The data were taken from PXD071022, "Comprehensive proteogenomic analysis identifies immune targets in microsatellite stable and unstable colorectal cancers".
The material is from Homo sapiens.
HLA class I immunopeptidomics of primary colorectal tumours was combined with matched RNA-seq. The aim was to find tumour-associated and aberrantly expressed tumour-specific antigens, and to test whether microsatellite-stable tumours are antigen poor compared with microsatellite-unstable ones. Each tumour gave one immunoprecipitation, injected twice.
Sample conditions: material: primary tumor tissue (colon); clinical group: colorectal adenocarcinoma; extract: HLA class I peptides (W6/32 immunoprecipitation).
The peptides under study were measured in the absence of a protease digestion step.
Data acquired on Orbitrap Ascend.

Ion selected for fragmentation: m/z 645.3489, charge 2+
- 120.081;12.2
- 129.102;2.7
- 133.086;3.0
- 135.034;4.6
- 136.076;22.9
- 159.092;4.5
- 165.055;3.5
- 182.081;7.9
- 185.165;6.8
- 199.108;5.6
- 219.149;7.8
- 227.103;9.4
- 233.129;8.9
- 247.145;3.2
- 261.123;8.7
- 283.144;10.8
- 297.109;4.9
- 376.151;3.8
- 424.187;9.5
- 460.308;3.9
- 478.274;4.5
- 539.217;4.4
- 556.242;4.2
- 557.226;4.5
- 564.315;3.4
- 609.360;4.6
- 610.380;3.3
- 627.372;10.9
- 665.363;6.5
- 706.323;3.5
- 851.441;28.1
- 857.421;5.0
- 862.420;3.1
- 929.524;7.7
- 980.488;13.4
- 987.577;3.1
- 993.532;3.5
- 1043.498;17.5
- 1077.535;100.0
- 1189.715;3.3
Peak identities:
120.081 → imm. F
159.092 → imm. W
185.165 → a2
199.108 → internal PE-CO
227.103 → internal PE
564.315 → y4
665.363 → y5
851.441 → y6
980.488 → y7
1077.535 → y8
Ranked matches:
1. VLPEWTIREF | 0.99
Mods: none | Matched intensity: 50% | Bonds covered: 5 of 9 | From protein: Receptor-type tyrosine-protein phosphatase beta (PTPRB, P23467) | Location: 1837-1846 | Residues whose order the peaks leave open: V1-L2, I7-F10